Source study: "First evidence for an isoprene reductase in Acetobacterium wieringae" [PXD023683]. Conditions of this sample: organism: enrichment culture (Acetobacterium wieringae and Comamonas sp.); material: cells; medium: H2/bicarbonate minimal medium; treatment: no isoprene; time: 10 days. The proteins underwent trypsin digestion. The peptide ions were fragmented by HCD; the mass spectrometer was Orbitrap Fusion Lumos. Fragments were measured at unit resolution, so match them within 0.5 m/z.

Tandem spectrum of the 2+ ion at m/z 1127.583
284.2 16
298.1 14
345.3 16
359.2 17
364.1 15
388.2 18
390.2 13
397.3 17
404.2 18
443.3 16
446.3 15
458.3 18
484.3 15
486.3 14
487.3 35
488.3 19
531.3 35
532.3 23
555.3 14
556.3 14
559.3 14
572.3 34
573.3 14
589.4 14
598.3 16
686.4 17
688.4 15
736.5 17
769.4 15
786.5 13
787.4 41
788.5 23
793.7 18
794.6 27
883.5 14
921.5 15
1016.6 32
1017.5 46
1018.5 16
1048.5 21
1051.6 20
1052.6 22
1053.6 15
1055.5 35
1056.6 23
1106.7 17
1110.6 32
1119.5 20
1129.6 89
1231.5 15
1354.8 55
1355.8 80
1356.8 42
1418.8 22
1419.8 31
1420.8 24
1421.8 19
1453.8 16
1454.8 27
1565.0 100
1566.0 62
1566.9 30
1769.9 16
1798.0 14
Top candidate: TQEVLDTIPEINDVTVPQSR
ID confidence: likely, 70%
Neutral mass: 2253.151 Da
Assigned peaks: 359.2 is b3, 390.2 is y3, 458.3 is b4, 487.3 is y4, 686.4 is b6, 769.4 is b7-H2O or y7-NH3, 786.5 is y7, 787.4 is b7, 788.5 is b7 iso1, 883.5 is b8-NH3 or y8-H2O, 1354.8 is y12